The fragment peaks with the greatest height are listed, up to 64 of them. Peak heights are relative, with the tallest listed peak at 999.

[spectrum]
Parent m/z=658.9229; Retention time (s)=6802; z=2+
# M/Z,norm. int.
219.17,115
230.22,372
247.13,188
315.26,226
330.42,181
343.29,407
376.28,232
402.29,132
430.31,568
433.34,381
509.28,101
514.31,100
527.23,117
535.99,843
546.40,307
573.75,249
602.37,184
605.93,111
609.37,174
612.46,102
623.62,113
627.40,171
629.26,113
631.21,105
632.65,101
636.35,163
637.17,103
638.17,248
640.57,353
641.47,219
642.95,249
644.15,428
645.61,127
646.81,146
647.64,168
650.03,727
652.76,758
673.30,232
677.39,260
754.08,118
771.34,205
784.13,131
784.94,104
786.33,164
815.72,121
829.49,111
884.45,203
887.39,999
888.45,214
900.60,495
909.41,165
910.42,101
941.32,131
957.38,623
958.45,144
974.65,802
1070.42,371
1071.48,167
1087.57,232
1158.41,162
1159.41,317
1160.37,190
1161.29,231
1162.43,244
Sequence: (+229.16)-LSPIMLGK(+229.16) (firm)
Modified residues: a TMT 6/10/11-plex tag on the N-terminus and a TMT 6/10/11-plex tag on K8
Monoisotopic mass: 1315.8303 Da
Precursor error: +0.7 ppm
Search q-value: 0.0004
From protein: Desumoylating isopeptidase 1 (DESI1, Q6ICB0)
Protein's organism: Homo sapiens
Measured neutral mass: 1315.831 Da
Order taken from the database: none
Peak assignments: 376.28 is y1; 433.34 is y2; 546.40 is y3; 677.39 is y4; 887.39 is y6; 974.65 is y7; 343.29 is b1; 430.31 is b2; 527.23 is b3; 640.57 is b4; 771.34 is b5; 884.45 is b6; 509.28 is b3-H2O; 315.26 is a1; 402.29 is a2; 612.46 is a4; 650.03 is precursor-H2O^2; 888.45 is y6 iso1

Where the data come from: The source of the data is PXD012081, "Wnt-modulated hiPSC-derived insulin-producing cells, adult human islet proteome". This sample is of Homo sapiens origin. Conditions of this sample: run type: fraction series; material: hiPSC-derived pancreatic endocrine cells and adult pancreatic islets (mixed in TMT pool); extract: basic pH reversed-phase peptide fraction. The peptides come from proteins digested with trypsin. MS2 spectra: CID, acquired on Orbitrap Fusion. Fragments were measured at unit resolution, so match them within 0.5 m/z.